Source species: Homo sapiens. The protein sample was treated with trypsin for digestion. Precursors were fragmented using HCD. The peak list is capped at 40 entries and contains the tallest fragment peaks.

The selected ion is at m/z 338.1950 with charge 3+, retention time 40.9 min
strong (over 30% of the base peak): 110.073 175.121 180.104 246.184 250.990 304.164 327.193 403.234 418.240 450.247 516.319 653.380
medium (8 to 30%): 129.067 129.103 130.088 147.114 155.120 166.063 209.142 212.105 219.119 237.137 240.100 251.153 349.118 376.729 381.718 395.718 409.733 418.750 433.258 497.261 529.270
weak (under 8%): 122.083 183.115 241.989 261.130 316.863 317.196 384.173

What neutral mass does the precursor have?
1011.563 Da, from (m/z − 1.00728) × 3.

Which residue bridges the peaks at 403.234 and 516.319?
For a gap of 113.085, the match is leucine or isoleucine (L/I), with residue mass 113.084.

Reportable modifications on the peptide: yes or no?
Yes, report oxidation on M2.

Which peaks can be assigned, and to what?
ion	m/z
Imm-H	110.07
y1	175.12
int VH-CO	209.14
int VH	237.14
int HL	251.15
b2	261.13
y2	304.16
precursor-CH4SO+++	316.86
precursor-CH4SO+++ isotope	317.20
y5++	327.19
y6++	376.73
int M(+15.99)VH	384.17
y3	403.23
b4-CH4SO	433.26
y7++	450.25
b4	497.26
y4	516.32
y5	653.38

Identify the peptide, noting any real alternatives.
LM(+15.99)VHLVER
ID confidence: almost certain, 99%

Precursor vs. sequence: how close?
From the calculated m/z, 338.1918, an error of +9.5 ppm follows.

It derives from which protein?
Serine/threonine-protein kinase 25 (STK25, O00506), residues 404 to 411.

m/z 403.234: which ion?
It is y3 at m/z 403.234: the last 3 residues (VER), charge 1+.